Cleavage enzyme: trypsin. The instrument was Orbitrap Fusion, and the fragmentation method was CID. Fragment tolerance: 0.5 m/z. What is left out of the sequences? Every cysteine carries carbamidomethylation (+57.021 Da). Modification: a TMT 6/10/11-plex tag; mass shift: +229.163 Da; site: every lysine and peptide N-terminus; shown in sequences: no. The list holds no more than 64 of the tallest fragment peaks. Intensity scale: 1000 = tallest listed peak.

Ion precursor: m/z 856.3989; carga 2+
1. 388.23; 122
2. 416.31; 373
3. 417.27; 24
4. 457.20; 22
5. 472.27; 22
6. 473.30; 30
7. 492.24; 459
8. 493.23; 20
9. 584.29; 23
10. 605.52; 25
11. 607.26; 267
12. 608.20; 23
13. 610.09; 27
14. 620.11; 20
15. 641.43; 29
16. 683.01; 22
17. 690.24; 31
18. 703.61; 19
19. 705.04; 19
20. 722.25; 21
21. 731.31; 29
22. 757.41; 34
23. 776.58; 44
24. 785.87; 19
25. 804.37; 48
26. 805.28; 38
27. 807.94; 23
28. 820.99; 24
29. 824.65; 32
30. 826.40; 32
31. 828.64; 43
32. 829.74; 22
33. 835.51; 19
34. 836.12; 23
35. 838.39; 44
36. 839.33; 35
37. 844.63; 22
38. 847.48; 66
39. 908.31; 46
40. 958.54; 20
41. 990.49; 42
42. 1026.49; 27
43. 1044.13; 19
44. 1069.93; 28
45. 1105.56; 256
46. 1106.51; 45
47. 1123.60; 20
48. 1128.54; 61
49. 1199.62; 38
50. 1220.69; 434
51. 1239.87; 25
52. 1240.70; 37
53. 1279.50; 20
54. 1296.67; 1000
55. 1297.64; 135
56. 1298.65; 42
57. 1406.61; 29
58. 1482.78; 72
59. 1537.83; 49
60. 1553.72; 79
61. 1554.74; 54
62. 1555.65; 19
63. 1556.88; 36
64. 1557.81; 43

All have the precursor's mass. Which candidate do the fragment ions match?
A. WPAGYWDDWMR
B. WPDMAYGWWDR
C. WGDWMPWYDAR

(A)

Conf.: almost certain
Fragment annotation: y3 +WMR at 492.24 | y4 +D at 607.26 | y5 +D at 722.25 | y6 +W at 908.31 | y8 +GY at 1128.54 | y9 +A at 1199.62 | y10 +P at 1296.67 | b1 +W at 416.31 | b3 +PA at 584.29 | b4 +G at 641.43 | b5 +Y at 804.37 | b6 +W at 990.49 | b7 +D at 1105.56 | b8 +D at 1220.69 | b9 +W at 1406.61 | b10 +M at 1537.83 | y10-17 at 1279.50 | a1 at 388.23 | precursor-18^2+ at 847.48 | b1 isotope at 417.27 | y3 isotope at 493.23 | y4 isotope at 608.20 | b7 isotope at 1106.51 | y10 isotope at 1297.64